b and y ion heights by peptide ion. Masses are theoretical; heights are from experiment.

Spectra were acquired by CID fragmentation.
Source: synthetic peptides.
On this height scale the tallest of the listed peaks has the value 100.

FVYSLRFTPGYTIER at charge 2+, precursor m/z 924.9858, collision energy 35
304.162 3 y2
410.207 3 b3
417.246 5 y3
457.250 2 b7++
497.239 3 b4
518.293 7 y4
584.811 2 b10++
610.324 2 b5
620.328 4 y10++
666.343 2 b11++
676.870 9 y11++
681.357 6 y5
716.867 2 b12++
720.386 9 y12++
738.378 13 y6
766.425 30 b6
773.409 1 b13++
801.917 6 y13++
835.431 100 y7
837.930 2 b14++
851.452 4 y14++
913.493 9 b7
936.479 30 y8
1014.541 52 b8
1083.547 88 y9
1111.594 2 b9
1168.615 12 b10
1331.678 18 b11
1432.726 15 b12
1545.810 11 b13
1602.828 2 y13
1674.853 61 b14

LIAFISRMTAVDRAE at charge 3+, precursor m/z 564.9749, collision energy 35
227.175 11 b2
295.151 2 y5++
298.213 4 b3
330.669 1 y6++
375.199 2 y3
381.193 2 y7++
401.253 5 b7++
445.281 6 b4
446.713 2 y8++
466.773 4 b8++
490.226 11 y4
517.297 18 b9++
524.764 4 y9++
552.815 3 b10++
589.294 20 y5
602.350 5 b11++
624.822 14 y11++
645.397 2 b6
660.331 18 y6
698.356 16 y12++
733.875 100 y13++
737.914 2 b13++
761.379 7 y7
773.432 15 b14++
790.417 6 y14++
801.498 3 b7
892.419 2 y8
932.539 2 b8
1033.586 1 b9
1104.623 2 b10

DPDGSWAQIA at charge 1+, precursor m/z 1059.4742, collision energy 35
588.314 1 y5
658.247 6 b6
729.284 16 b7
857.342 33 b8
944.447 1 y9
970.427 100 b9

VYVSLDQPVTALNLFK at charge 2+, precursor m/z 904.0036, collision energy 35
263.139 2 b2
294.181 3 y2
362.207 2 b3
407.265 2 y3
449.239 2 b4
521.308 12 y4
562.324 6 b5
634.392 9 y5
677.350 8 b6
705.429 11 y6
723.404 3 y13++
772.938 16 y14++
805.409 24 b7
806.477 23 y7
854.469 1 y15++
1001.530 9 b9
1002.598 100 y9
1102.578 5 b10
1130.657 26 y10
1173.615 4 b11
1245.684 45 y11
1286.699 9 b12
1358.768 9 y12
1400.742 3 b13
1445.800 19 y13
1513.826 7 b14
1544.868 3 y14
1660.895 3 b15

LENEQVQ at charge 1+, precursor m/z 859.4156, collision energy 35
357.177 4 b3
374.203 4 y3
486.219 6 b4
503.246 2 y4
614.278 25 b5
617.289 9 y5
713.346 100 b6

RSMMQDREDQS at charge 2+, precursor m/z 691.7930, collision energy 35
453.208 3 b7++
506.221 2 b4
517.729 4 b8++
575.242 100 b9++
634.279 17 y5
639.272 10 b10++
749.306 19 y6
1139.446 1 y9
1226.478 2 y10

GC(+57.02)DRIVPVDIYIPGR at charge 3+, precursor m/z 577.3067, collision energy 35
303.174 2 y5++
329.193 30 y3
351.174 3 b6++
359.716 5 y6++
399.700 5 b7++
417.229 5 y7++
442.277 31 y4
449.234 12 b8++
506.748 10 b9++
515.290 31 y9++
563.290 100 b10++
564.824 20 y10++
602.271 2 b5
605.341 60 y5
644.821 54 b11++
701.340 75 b6
718.425 9 y6
756.930 2 y13++
778.401 2 b14++
833.452 11 y7
897.461 6 b8
1012.488 8 b9
1029.573 3 y9
1125.572 2 b10